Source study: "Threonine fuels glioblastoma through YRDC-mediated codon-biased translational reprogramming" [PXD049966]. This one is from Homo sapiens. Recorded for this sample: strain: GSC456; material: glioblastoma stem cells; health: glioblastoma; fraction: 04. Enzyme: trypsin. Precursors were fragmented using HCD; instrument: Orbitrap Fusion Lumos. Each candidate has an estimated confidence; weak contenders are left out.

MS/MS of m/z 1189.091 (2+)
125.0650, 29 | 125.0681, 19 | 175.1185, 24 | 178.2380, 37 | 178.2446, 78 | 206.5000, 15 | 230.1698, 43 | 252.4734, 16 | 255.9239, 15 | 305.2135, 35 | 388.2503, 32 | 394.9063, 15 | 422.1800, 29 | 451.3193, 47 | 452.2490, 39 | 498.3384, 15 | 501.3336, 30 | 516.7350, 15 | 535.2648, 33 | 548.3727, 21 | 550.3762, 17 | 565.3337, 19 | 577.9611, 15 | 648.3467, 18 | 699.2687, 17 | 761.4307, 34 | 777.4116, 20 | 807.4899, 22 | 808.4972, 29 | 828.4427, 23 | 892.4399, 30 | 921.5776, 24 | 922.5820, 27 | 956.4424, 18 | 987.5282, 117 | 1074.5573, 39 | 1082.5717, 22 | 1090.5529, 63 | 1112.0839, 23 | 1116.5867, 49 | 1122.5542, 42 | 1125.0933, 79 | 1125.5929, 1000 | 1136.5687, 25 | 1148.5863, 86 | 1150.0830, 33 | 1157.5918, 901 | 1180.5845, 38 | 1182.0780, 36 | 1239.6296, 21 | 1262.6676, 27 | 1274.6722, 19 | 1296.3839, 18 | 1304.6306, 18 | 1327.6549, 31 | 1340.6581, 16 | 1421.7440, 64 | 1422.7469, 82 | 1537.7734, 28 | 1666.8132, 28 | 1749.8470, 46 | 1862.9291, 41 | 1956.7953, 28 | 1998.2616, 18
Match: [TMTpro]-M[Oxidation]LM[Oxidation]EDFSLSPEIILSC[Carbamidomethyl]R 90%
Modifications: a TMTpro tag on the N-terminus, oxidation on M1, oxidation on M3 and carbamidomethylation on C16
Formula: C96[13C]7H170N22[15N]2O33S3
Monoisotopic mass: 2376.1700 Da
Taxon: Homo sapiens
Measured neutral mass: 2376.167 Da
Order taken from the database: M3-D5, S7-L8, P10-E11, S15-C16
Peak identities:
175.12 y1
305.21 cleaved tag
422.18 y3
452.25 b1
501.33 b2-64
535.26 y4
565.33 b2
648.35 y5
761.43 y6
777.41 b4-64
892.44 b5-64
956.44 b5
987.53 y8
1074.56 y9
1180.58 precursor-17^2
1239.63 b8-64
1274.67 y11
1421.74 y12
1422.75 y12 iso1